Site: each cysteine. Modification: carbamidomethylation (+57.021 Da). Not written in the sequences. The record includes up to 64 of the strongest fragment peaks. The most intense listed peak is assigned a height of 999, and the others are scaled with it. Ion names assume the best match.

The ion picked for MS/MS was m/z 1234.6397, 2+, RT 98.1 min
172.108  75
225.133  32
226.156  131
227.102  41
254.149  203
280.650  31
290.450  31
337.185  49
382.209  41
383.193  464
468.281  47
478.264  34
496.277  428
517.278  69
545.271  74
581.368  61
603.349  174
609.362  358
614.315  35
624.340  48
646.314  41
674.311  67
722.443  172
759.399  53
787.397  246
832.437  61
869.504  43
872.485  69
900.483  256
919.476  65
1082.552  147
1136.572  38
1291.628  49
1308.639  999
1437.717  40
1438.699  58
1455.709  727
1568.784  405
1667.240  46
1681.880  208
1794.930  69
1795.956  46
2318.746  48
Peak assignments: 603.349 -> y6, 832.437 -> y8 +TQ, 919.476 -> y9 +S, 1082.552 -> y10 +Y, 1308.639 -> y12 +PE, 1455.709 -> y13 +F, 1568.784 -> y14 +I, 1681.880 -> y15 +I, 1794.930 -> y16 +L, 545.271 -> b6, 674.311 -> b7 +E, 787.397 -> b8 +L, 900.483 -> b9 +I, 1291.628 -> y12-NH3, 646.314 -> y12-NH3^2, 1437.717 -> y13-H2O, 1438.699 -> y13-NH3, 517.278 -> a6, 759.399 -> a8, 872.485 -> a9, 227.102 -> internal PE, 254.149 -> internal PGV, 383.193 -> internal PGVE, 496.277 -> internal PGVEL, 609.362 -> internal PGVELI, 1795.956 -> y16 iso1
Suggested sequence: AGYPGVELIIFPEYSTQGLNTAK (confidence 90%)
Elemental formula: C114H174N26O35
Precursor error: +0.5 ppm
Bond coverage: 10 of 22
Source protein: Formamidase (amiF, O25836)
Protein positions: 48-70
Protein's organism: Helicobacter pylori
Observed mass: 2467.265 Da

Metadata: The sample: organism: Helicobacter pylori. enzyme=trypsin.